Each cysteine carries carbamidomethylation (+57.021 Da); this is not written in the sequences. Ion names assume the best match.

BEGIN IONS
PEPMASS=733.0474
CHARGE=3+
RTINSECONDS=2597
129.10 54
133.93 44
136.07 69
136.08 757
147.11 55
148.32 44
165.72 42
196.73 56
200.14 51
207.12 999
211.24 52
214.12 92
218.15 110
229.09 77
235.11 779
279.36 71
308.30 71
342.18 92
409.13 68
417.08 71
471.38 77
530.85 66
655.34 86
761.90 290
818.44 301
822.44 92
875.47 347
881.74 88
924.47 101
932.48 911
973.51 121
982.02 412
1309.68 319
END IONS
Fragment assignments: [(147.11, "y1 +K"), (218.15, "y2 +A"), (822.44, "y7"), (1309.68, "y11"), (655.34, "y11++"), (761.90, "y13++ +NV"), (818.44, "y14++ +L"), (875.47, "y15++ +N"), (932.48, "y16++ +N"), (982.02, "y17++ +V"), (235.11, "b2 +AY"), (129.10, "y1-H2O"), (200.14, "y2-H2O"), (973.51, "y17-NH3++"), (207.12, "a2"), (214.12, "VN internal"), (229.09, "NN internal"), (342.18, "NNL internal"), (136.08, "Imm-Y")]
Rank 1: AYVNNLNVTEEKYQEALAK (secure)
Modifications: none | Elemental formula: C97H153N25O33 | Monoisotopic mass: 2196.1063 Da | Precursor mass error: +6.4 ppm | Matched intensity: 87% | Backbone bonds with an ion: 9 of 18 | Source protein: Superoxide dismutase [Mn], mitochondrial (SOD2, P04179) | Residues the ladder does not order: A1-Y2, N7-V8, T9-K12, Y13-L17

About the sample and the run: Species sampled: Homo sapiens. Fragmentation technique: HCD.